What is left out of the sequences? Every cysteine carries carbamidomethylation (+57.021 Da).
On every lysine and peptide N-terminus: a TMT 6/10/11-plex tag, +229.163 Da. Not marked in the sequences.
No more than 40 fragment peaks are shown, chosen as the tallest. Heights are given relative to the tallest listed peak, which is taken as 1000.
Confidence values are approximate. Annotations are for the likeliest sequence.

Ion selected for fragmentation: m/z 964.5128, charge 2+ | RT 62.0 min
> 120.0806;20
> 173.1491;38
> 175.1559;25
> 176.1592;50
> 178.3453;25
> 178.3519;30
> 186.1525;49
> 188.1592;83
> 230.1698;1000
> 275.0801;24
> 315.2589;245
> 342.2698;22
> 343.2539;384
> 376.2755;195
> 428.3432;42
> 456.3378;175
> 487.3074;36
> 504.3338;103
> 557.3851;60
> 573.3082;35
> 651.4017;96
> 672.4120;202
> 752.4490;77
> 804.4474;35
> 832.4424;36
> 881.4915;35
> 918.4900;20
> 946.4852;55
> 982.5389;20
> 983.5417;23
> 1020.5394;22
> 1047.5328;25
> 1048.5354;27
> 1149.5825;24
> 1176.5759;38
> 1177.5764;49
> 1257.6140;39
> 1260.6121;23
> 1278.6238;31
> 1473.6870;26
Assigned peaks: 376.2755 = y1 | 504.3338 = y2 | 651.4017 = y3 | 752.4490 = y4 | 881.4915 = y5 | 982.5389 = y6 | 343.2539 = b1 | 456.3378 = b2 | 557.3851 = b3 | 672.4120 = b4 | 832.4424 = b5 | 946.4852 = b6 | 1047.5328 = b7 | 1176.5759 = b8 | 487.3074 = y2-NH3 | 315.2589 = a1 | 428.3432 = a2 | 804.4474 = a5 | 918.4900 = a6 | 275.0801 = internal CN | 120.0806 = immonium F | 230.1698 = cleaved tag | 983.5417 = y6 13C | 1048.5354 = b7 13C | 1177.5764 = b8 13C
Likeliest peptide: LLTDCNTETFQK, 0.99
Elemental formula: C78[13C]8H140N18[15N]2O27S; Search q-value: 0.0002; Protein's organism: Homo sapiens; Residues whose order the peaks leave open: none

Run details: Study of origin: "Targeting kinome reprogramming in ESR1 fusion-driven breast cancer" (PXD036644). Species listed for the study: Homo sapiens and Mus musculus. Experimental condition: material: patient-derived xenograft tumor; clinical group: ER-positive breast cancer; fraction: 05. The sample was digested using trypsin. The instrument in this experiment was LTQ Orbitrap; ions were fragmented by HCD.